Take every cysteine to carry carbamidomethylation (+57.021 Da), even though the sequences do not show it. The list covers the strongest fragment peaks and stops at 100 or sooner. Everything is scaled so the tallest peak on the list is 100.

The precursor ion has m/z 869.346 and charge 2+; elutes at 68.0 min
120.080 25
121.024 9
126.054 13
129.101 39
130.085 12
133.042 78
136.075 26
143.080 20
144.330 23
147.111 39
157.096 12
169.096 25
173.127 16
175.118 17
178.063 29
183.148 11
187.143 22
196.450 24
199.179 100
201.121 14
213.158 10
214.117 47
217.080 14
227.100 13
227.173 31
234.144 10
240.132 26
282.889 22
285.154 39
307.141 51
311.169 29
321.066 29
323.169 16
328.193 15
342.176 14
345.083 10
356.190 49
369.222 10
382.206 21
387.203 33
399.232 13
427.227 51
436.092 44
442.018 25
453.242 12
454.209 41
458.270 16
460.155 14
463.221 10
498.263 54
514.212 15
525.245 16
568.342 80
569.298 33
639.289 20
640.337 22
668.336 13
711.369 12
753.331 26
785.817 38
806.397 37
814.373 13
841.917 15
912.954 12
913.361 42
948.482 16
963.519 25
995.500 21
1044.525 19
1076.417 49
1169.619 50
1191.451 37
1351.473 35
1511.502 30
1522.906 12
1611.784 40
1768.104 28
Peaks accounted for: 147.111 = y1 +K, 307.141 = y2 +C, 454.209 = y3 +F, 525.245 = y4 +A, 639.289 = y5 +N, 753.331 = y6 +N, 913.361 = y7 +C, 1076.417 = y8 +Y, 1191.451 = y9 +D, 1351.473 = y10 +C, 1511.502 = y11 +C, 227.173 = b2 +LI, 387.203 = b3 +C, 129.101 = y1-H2O, 130.085 = y1-NH3, 199.179 = a2, 436.092 = CCD internal, 460.155 = CNNA internal, 120.080 = immonium F, 133.042 = immonium C(cam), 136.075 = immonium Y
Proposed peptides:
1. LICCDYCNNAFCK (0.99)
Modified residues: only the fixed ones | Elemental formula: C71H108N20O23S4 | Matched intensity: 38% | Backbone bonds with an ion: 11 of 12 | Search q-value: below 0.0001 | From protein: DNA helicase (ATRX, A0A671WTN9) | Protein positions: 142-154
Looks chimeric with: AAAAAAAAAAAAAAPSEEPEVNGSKPVSR [z=3] - 143.080 = b2, 175.118 = y1, 214.117 = b3, 285.154 = b4, 356.190 = b5, 427.227 = b6, 458.270 = y4, 498.263 = b7, 569.298 = b8, 640.337 = b9, 711.369 = b10, 1169.619 = y11, 1611.784 = y15

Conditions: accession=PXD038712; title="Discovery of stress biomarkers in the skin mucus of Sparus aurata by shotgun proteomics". Derived from Sparus aurata. Experimental condition: material: skin mucus; treatment: repeated net-handling. Digested with trypsin. Data were collected on Q Exactive.